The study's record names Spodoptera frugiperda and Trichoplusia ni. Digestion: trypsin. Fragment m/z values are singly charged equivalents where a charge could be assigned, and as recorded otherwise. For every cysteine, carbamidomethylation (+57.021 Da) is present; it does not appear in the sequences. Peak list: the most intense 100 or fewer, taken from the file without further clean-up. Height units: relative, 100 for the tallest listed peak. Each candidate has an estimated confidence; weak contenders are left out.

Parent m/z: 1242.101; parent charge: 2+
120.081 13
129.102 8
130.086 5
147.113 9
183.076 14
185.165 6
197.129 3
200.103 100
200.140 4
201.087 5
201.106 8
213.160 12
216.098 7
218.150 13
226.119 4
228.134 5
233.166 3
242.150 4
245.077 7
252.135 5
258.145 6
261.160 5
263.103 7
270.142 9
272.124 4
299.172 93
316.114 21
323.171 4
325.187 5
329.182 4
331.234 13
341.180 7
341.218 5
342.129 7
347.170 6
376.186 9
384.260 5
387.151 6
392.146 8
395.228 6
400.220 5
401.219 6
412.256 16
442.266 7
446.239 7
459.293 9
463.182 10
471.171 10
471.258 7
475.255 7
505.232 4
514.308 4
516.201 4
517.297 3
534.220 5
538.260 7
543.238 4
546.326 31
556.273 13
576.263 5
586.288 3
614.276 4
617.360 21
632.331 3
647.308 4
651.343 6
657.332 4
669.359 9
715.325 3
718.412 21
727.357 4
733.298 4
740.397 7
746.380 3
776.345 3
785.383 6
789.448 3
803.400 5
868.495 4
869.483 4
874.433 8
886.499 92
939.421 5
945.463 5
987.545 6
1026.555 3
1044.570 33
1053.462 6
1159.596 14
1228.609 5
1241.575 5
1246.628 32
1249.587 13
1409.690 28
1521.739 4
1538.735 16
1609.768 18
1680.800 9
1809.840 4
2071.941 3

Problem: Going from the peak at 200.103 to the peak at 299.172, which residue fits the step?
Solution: Measured gap 99.069 versus residue mass 99.068: a match to valine (V).

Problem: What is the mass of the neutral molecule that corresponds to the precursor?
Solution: Taking the proton mass 1.00728 off the m/z and then multiplying by 2 gives 2482.187 Da.

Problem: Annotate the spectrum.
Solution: 147.113 is y(1), 218.150 is y(2), 331.234 is y(3), 459.293 is y(4), 546.326 is y(5), 617.360 is y(6), 718.412 is y(7), 789.448 is y(8), 886.499 is y(9), 987.545 is y(10), 1044.570 is y(11), 1159.596 is y(12), 1246.628 is y(13), 1409.690 is y(14), 1538.735 is y(15), 1609.768 is y(16), 1680.800 is y(17), 1809.840 is y(18), 2071.941 is y(20), 200.103 is b(2), 299.172 is b(3), 412.256 is b(4), 803.400 is b(7), 874.433 is b(8), 945.463 is b(9), 129.102 is y(1)-H2O, 130.086 is y(1)-NH3, 200.140 is y(2)-H2O, 442.266 is y(4)-NH3, 868.495 is y(9)-H2O, 1026.555 is y(11)-H2O, 1228.609 is y(13)-H2O, 183.076 is b(2)-NH3, 395.228 is b(4)-NH3, 785.383 is b(7)-H2O, 384.260 is a(4), 185.165 is int(VL-CO), 201.087 is int(EA), 213.160 is int(VL), 216.098 is int(SQ), 228.134 is int(QV), 233.166 is int(LF-CO), 242.150 is int(QL), 245.077 is int(DE), 261.160 is int(LF), 263.103 is int(FD), 272.124 is int(EAA), 316.114 is int(DEA), 329.182 is int(SQL), 341.180 is int(PATA), 341.218 is int(QVL), 376.186 is int(LFD), 387.151 is int(DEAA), 392.146 is int(FDE), 400.220 is int(ASQL), 463.182 is int(FDEA), 475.255 is int(VLFD), 505.232 is int(LFDE), 556.273 is int(PATASQ), 120.081 is imm F, 201.106 is b(2) isotope

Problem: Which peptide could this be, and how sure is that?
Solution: AQVLFDEAAEYSDGTPATASQLAK (very high)

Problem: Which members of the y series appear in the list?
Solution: y1, y2, y3, y4, y5, y6, y7, y8, y9, y10, y11, y12, y13, y14, y15, y16, y17, y18 and y20.

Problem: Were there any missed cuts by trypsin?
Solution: Count: 0.

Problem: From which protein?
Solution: Cytochrome c1, heme protein, mitochondrial (LOC126910667, A0A2H1WKT8, Spodoptera frugiperda), residues 243 to 266.